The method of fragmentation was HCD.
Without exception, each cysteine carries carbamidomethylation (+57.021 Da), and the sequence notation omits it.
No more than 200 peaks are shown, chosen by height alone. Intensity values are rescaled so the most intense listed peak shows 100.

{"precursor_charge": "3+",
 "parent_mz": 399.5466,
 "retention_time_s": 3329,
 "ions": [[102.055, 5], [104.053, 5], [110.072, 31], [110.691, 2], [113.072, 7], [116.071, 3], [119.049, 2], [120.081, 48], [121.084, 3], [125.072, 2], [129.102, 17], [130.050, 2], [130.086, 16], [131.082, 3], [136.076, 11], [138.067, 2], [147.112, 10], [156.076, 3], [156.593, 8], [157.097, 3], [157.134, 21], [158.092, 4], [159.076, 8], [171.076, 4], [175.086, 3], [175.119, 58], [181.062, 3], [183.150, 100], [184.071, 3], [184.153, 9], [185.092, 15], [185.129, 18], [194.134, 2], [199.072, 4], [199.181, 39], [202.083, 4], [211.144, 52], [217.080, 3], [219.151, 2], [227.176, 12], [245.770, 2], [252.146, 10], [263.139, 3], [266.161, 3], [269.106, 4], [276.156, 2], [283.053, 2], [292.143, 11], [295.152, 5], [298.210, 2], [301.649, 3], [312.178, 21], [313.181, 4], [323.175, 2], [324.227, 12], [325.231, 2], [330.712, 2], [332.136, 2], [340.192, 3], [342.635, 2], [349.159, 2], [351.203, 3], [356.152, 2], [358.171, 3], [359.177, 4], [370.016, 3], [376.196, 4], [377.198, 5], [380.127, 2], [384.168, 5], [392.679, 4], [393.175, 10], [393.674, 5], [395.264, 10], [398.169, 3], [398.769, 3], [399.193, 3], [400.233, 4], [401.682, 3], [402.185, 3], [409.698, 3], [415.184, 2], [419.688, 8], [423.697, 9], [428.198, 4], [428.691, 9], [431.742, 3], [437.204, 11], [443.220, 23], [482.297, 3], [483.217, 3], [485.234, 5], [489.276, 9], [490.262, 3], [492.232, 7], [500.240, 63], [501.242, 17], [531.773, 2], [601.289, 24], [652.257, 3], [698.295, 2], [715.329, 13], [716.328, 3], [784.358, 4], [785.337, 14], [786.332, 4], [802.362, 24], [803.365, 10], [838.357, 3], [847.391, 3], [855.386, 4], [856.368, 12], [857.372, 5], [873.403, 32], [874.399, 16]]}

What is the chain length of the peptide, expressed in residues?
11 residues in total.

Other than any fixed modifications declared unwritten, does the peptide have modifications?
None.

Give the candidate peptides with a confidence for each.
PLIASNTGMHR
Estimated probability: 99%

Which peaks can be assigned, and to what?
104.053 -> Imm-M, 110.072 -> Imm-H, 131.082 -> internal AS-CO, 156.593 -> y2++, 157.134 -> internal IA-CO, 158.092 -> y1-NH3, 159.076 -> internal AS, 175.119 -> y1, 183.150 -> a2, 184.071 -> internal SN-H2O, 184.153 -> a2 isotope, 185.129 -> internal IA, 199.181 -> internal LI-CO, 202.083 -> internal SN, 211.144 -> b2, 227.176 -> internal LI, 269.106 -> internal MH, 292.143 -> y5-H2O++, 295.152 -> y2-NH3, 298.210 -> internal LIA, 312.178 -> y2, 313.181 -> y2 isotope, 324.227 -> b3, 325.231 -> b3 isotope, 349.159 -> y6-H2O++, 358.171 -> y6++, 392.679 -> y7-H2O++, 393.175 -> y7-NH3++, 393.674 -> y7-NH3++ isotope, 395.264 -> b4, 401.682 -> y7++, 402.185 -> y7++ isotope, 428.198 -> y8-H2O++, 428.691 -> y8-NH3++, 437.204 -> y8++, 443.220 -> y3, 482.297 -> b5, 483.217 -> y4-NH3, 485.234 -> y9-NH3++, 500.240 -> y4, 501.242 -> y4 isotope, 601.289 -> y5, 698.295 -> y6-NH3, 715.329 -> y6, 716.328 -> y6 isotope, 784.358 -> y7-H2O, 785.337 -> y7-NH3, 802.362 -> y7, 803.365 -> y7 isotope, 855.386 -> y8-H2O, 856.368 -> y8-NH3, 857.372 -> y8-NH3 isotope, 873.403 -> y8, 874.399 -> y8 isotope